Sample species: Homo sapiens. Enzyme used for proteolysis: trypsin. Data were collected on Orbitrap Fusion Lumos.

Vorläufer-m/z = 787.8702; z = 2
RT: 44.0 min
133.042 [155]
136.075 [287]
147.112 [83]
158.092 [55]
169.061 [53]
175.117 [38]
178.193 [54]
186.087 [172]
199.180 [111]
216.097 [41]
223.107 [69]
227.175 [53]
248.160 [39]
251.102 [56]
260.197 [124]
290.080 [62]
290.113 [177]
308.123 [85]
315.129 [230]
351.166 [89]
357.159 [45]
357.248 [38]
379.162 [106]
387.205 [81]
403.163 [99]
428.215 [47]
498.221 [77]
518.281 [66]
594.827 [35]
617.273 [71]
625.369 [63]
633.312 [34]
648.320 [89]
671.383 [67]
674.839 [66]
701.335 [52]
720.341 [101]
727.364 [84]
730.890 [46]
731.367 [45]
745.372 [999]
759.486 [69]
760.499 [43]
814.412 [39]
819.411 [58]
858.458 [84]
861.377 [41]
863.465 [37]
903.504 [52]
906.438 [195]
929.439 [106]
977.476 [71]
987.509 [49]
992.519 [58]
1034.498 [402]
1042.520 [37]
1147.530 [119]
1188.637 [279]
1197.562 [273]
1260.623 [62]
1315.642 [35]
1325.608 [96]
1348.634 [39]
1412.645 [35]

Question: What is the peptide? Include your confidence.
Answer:
  NAELC[+57.0215]EIPPTSDTK	high

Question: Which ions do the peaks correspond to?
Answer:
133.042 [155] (imm. C(cam))
136.075 [287] (none)
147.112 [83] (y(1))
158.092 [55] (a(2))
169.061 [53] (b(2)-NH3)
175.117 [38] (none)
178.193 [54] (none)
186.087 [172] (b(2))
199.180 [111] (none)
216.097 [41] (none)
223.107 [69] (none)
227.175 [53] (none)
248.160 [39] (y(2))
251.102 [56] (none)
260.197 [124] (none)
290.080 [62] (none)
290.113 [177] (none)
308.123 [85] (none)
315.129 [230] (b(3))
351.166 [89] (none)
357.159 [45] (none)
357.248 [38] (none)
379.162 [106] (none)
387.205 [81] (none)
403.163 [99] (int. ELC[+57.0215])
428.215 [47] (b(4))
498.221 [77] (int. PPTSD)
518.281 [66] (none)
594.827 [35] (none)
617.273 [71] (none)
625.369 [63] (none)
633.312 [34] (none)
648.320 [89] (y(6))
671.383 [67] (none)
674.839 [66] (none)
701.335 [52] (none)
720.341 [101] (none)
727.364 [84] (y(7)-H2O)
730.890 [46] (none)
731.367 [45] (none)
745.372 [999] (y(7))
759.486 [69] (none)
760.499 [43] (none)
814.412 [39] (none)
819.411 [58] (none)
858.458 [84] (y(8))
861.377 [41] (none)
863.465 [37] (none)
903.504 [52] (none)
906.438 [195] (none)
929.439 [106] (none)
977.476 [71] (none)
987.509 [49] (y(9))
992.519 [58] (none)
1034.498 [402] (none)
1042.520 [37] (none)
1147.530 [119] (y(10))
1188.637 [279] (none)
1197.562 [273] (none)
1260.623 [62] (y(11))
1315.642 [35] (none)
1325.608 [96] (none)
1348.634 [39] (none)
1412.645 [35] (none)
Likely interfering peptide: YSGAYGASVSDEELK, 2+, precursor 788.36. Ions: b(2) (251.102) | y(2) (260.197) | b(3) (308.123) | b(4) (379.162) | y(4) (518.281) | y(5) (633.312) | y(6) (720.341) | y(7) (819.411) | y(8) (906.438) | y(9) (977.476) | y(10) (1034.498) | y(11) (1197.562)